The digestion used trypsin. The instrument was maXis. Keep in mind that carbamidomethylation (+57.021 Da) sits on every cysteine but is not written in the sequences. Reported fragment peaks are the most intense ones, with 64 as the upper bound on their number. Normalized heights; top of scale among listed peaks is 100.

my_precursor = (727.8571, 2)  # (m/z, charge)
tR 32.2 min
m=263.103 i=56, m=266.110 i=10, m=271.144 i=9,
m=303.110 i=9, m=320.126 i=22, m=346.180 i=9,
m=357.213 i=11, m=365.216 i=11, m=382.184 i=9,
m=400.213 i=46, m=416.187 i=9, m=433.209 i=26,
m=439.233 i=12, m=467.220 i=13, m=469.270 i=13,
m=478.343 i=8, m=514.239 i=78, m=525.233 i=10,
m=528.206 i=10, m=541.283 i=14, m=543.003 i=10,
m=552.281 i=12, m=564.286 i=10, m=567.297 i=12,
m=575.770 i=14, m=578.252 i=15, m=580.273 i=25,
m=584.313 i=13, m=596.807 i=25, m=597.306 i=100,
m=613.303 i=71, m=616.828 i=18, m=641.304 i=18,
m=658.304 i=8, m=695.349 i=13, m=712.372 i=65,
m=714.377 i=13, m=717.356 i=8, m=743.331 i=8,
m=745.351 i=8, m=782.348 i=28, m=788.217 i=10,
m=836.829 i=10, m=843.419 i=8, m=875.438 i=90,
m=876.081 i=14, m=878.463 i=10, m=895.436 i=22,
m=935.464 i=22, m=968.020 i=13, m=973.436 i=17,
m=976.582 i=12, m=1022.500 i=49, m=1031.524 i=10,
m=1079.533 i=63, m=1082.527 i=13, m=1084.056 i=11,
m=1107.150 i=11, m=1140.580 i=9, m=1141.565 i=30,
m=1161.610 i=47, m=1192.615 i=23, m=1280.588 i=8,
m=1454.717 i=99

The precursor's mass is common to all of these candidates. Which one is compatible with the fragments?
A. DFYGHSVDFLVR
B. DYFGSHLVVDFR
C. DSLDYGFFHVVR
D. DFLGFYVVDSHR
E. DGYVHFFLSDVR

D fits best. Counting the matched b and y ions gives 4 for A, 1 for B, 1 for C, 13 for D and 1 for E.

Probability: 99%
Peak annotations:
  263.103 b2
  382.184 y3-17
  433.209 b4
  514.239 y4
  552.281 a5
  580.273 b5
  596.807 y10^2
  613.303 y5
  695.349 y6-17
  712.372 y6
  743.331 b6
  875.438 y7
  1022.500 y8
  1079.533 y9
  1192.615 y10
  1280.588 b11